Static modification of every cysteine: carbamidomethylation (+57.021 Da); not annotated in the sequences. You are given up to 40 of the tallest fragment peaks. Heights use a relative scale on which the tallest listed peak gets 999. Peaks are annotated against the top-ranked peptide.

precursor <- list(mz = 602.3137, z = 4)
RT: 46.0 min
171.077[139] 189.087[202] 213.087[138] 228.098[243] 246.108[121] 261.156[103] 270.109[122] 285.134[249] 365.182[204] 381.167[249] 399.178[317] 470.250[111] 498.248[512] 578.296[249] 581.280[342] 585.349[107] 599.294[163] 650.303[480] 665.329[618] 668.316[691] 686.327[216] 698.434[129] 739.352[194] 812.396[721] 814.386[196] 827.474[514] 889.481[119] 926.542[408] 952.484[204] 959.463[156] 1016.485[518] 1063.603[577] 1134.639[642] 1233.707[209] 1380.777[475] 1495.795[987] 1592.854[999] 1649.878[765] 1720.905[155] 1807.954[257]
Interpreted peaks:
585.349 → y(5)
698.434 → y(6)
827.474 → y(7)
926.542 → y(8)
1063.603 → y(9)
1134.639 → y(10)
1233.707 → y(11)
1380.777 → y(12)
1495.795 → y(13)
1592.854 → y(14)
1649.878 → y(15)
1720.905 → y(16)
1807.954 → y(17)
285.134 → b(2)
399.178 → b(3)
498.248 → b(4)
599.294 → b(5)
686.327 → b(6)
814.386 → b(8)
381.167 → b(3)-H2O
581.280 → b(5)-H2O
668.316 → b(6)-H2O
739.352 → b(7)-H2O
959.463 → b(18)-H2O 2+
470.250 → a(4)
171.077 → TS-H2O internal
189.087 → TS internal
213.087 → PD internal
270.109 → GPD internal
Putative peptide: HFNVTSAGPDFVAHVEINRPAK
How sure: confident, 99%
Mods: none
Formula: C108H164N32O31
Calculated mass: 2405.2240 Da
Error: +0.7 ppm
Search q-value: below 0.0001
Taxon: Sordaria macrospora

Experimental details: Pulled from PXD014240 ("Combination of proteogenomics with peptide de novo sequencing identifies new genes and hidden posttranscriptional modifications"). The biological source of the sample is Sordaria macrospora. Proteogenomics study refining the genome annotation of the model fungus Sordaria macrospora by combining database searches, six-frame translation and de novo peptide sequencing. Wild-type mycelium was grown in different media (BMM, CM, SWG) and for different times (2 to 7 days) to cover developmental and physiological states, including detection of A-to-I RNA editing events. Cleaved with trypsin.